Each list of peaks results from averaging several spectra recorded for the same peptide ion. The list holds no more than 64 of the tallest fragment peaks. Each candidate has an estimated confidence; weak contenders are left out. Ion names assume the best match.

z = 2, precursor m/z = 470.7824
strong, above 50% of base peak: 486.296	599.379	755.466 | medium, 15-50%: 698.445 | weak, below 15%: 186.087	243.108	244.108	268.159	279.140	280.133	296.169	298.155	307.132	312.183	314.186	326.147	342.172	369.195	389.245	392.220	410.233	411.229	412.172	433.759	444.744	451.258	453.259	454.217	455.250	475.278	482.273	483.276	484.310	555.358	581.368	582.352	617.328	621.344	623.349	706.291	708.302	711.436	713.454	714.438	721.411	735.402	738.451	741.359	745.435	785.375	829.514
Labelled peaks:
m/z 186.087: b(2)
m/z 243.108: b(3)
m/z 312.183: int. PLT
m/z 342.172: b(4)
m/z 389.245: y(3)
m/z 455.250: b(5)
m/z 486.296: y(4)
m/z 581.368: y(5)-H2O
m/z 582.352: y(5)-NH3
m/z 599.379: y(5)
m/z 698.445: y(6)
m/z 755.466: y(7)
Plausible peptides:
1. GQGVIPLTR | very high
PTMs: none
Calculated mass: 939.5502 Da
Share of listed intensity explained: 73%
Source protein: Photosystem I assembly protein Ycf4 (ycf4, P46642)
Organism: Zea mays
Residues whose order the peaks leave open: G1-Q2, L7-R9

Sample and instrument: The sample was sourced from Zea mays. Spectra were acquired by CID fragmentation.